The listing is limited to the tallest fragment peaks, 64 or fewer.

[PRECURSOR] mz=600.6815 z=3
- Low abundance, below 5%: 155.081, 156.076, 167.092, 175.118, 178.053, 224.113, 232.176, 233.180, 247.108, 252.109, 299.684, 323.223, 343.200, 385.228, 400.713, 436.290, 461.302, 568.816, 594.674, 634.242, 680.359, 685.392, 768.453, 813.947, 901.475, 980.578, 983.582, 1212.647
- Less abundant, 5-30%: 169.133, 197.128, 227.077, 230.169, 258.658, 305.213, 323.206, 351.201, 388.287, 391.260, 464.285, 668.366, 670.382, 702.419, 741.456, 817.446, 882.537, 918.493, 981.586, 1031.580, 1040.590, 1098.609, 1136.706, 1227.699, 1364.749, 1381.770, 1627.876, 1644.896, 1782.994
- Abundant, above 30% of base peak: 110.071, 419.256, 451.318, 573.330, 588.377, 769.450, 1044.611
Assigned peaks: [(110.071, "imm(H)"), (155.081, "int(PG)"), (169.133, "int(PV-28)"), (197.128, "int(PV)"), (224.113, "int(NH-28)"), (252.109, "int(NH)"), (305.213, "whole tag"), (343.200, "y_3-17^2+"), (351.201, "int(PGPV)"), (391.260, "a_1"), (400.713, "y_4-17^2+"), (419.256, "b_1"), (451.318, "y_1"), (464.285, "int(PGPVI)"), (573.330, "b_3"), (588.377, "y_2"), (594.674, "prec-18^3+"), (670.382, "b_4"), (685.392, "y_3-17"), (702.419, "y_3"), (741.456, "a_5"), (769.450, "b_5"), (817.446, "y_4"), (882.537, "b_6"), (901.475, "y_5-17"), (918.493, "y_5"), (983.582, "b_7"), (1031.580, "y_6"), (1098.609, "b_8"), (1212.647, "b_9"), (1227.699, "y_8"), (1364.749, "y_10-17"), (1381.770, "y_10")]
Shortlist:
1. (tmtpro)-NPGPVITDNHK(tmtpro) [near certain, 99%]
Precursor mass error: +2.2 ppm
Explained intensity: 71%
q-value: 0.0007
Residues whose order the peaks leave open: P2-G3

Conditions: Protein cleavage by trypsin. MS used: Orbitrap Exploris 480. Charge deconvolution was applied to those fragments whose charge was readable.